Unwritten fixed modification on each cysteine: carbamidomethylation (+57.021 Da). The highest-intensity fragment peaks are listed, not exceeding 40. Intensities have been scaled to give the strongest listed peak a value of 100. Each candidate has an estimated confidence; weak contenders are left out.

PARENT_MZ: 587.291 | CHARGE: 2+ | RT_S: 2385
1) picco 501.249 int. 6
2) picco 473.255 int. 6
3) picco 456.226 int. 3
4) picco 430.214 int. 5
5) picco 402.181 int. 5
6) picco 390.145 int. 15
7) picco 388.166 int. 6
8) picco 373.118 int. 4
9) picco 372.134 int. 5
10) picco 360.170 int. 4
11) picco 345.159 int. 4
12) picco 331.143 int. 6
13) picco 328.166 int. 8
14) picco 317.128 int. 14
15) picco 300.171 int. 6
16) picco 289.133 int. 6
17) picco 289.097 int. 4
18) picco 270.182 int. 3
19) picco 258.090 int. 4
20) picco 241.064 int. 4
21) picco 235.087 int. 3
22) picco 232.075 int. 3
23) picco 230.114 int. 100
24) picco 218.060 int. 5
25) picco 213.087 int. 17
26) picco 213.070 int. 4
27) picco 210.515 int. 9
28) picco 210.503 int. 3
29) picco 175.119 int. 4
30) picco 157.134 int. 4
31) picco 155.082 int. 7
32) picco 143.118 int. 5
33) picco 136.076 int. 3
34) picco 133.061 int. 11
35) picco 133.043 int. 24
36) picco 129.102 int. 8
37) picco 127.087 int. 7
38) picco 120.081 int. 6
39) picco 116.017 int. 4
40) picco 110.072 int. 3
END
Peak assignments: y1 at 133.061 | y2 at 230.114 | y3 at 390.145 | b3 at 345.159 | b4 at 402.181 | b5 at 501.249 | y2-NH3 at 213.087 | y3-H2O at 372.134 | y3-NH3 at 373.118 | a2 at 157.134 | a5 at 473.255 | int. CG at 218.060 | int. AC at 232.075 | int. CP at 258.090 | int. GVI at 270.182 | int. ACG at 289.097 | int. CGV at 317.128 | int. GIC at 331.143 | int. ACGV at 388.166 | int. CGVI at 430.214 | C(cam) immonium at 133.043
Top hit: LACGVIGICPN, 99%
PTMs: only the fixed ones
Formula: C49H84N14O15S2
Calculated monoisotopic mass: 1172.5682 Da
Cleavages seen: 6 of 10
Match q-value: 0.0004
Measured neutral mass: 1172.567 Da
Residues whose order the peaks leave open: L1-C3, I6-I8

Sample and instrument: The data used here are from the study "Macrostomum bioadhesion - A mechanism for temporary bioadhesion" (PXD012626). Sample origin: Macrostomum lignano. Conditions of this sample: strain: DV1. For digestion, trypsin was used. Data were collected with HCD fragmentation on Q Exactive.